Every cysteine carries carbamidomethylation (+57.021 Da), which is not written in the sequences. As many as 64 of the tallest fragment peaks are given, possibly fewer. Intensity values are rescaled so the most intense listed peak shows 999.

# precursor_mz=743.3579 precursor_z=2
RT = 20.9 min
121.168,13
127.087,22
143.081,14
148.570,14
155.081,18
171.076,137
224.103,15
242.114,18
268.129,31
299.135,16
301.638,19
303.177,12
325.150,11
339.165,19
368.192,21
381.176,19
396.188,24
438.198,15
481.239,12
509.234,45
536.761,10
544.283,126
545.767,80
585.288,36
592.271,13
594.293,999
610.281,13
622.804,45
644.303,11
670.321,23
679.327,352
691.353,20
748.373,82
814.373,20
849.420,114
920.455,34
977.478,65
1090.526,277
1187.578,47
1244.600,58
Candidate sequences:
- GAP[Oxidation]GPP[Oxidation]GATGFP[Oxidation]GAAGR (fair)
Neutral mass: 1484.701 Da
Identified fragments: GP-CO internal (127.087) | AA internal (143.081) | GP internal (155.081) | P[Oxidation]G internal (171.076) | b3-H2O+ (224.103) | b3+ (242.114) | P[Oxidation]GP internal (268.129) | b4+ (299.135) | y3+ (303.177) | GPP[Oxidation]G internal (325.150) | AP[Oxidation]GP internal (339.165) | a5+ (368.192) | P[Oxidation]GPP[Oxidation] internal (381.176) | b5+ (396.188) | P[Oxidation]GPP[Oxidation]G internal (438.198) | a6+ (481.239) | b6+ (509.234) | y12-H2O++ (536.761) | y6+ (544.283) | y12++ (545.767) | y13-H2O++ (585.288) | y13++ (594.293) | y14++ (622.804) | y15-H2O++ (670.321) | y15++ (679.327) | y7+ (691.353) | y8+ (748.373) | y9+ (849.420) | y10+ (920.455) | y11+ (977.478) | y12+ (1090.526) | y13+ (1187.578) | y14+ (1244.600)

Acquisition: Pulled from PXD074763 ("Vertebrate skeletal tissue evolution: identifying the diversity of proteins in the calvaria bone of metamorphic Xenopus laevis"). Sample source (organism): Xenopus laevis. Stage NF60 calvaria cleaned with collagenase/trypsin and dried, chondroitinase-treated, then extracted sequentially with 4 M guanidine (E1) and 0.5 M EDTA (E2). SP3 cleanup and trypsin digestion, reversed-phase nanoLC on UltiMate 3000 with Q Exactive HF-X, HCD. Sample details: material: calvaria bone (frontoparietal); time: stage NF60 (metamorphic tadpole). Proteolysis was carried out with trypsin. The measurements used Q Exactive HF-X as the mass spectrometer and HCD for fragmentation.